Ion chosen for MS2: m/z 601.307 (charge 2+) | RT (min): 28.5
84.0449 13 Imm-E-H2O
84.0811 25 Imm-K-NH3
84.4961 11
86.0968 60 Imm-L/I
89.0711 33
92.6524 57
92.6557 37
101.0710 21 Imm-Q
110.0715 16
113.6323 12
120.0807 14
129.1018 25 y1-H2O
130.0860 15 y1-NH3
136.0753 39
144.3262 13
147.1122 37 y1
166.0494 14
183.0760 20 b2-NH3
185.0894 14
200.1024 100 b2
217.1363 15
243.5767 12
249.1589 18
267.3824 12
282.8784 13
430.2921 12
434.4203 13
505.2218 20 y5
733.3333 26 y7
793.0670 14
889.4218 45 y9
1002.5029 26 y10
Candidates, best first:
1. AQIGVVEGGDEK (probable, 90%)
Molecular formula: C50H84N14O20
Theoretical neutral mass: 1200.5986 Da
Matched intensity: 54%
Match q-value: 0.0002
Taxon: Sparus aurata
Residues the ladder does not order: A1-Q2, G4-V5, V6-E7, G8-E11

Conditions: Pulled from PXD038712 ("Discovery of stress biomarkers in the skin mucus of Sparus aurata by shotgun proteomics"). Taxonomy: Sparus aurata. Recorded for this sample: material: skin mucus; treatment: hypoxia. The protein sample was treated with trypsin for digestion. Mass spectrometer: Q Exactive.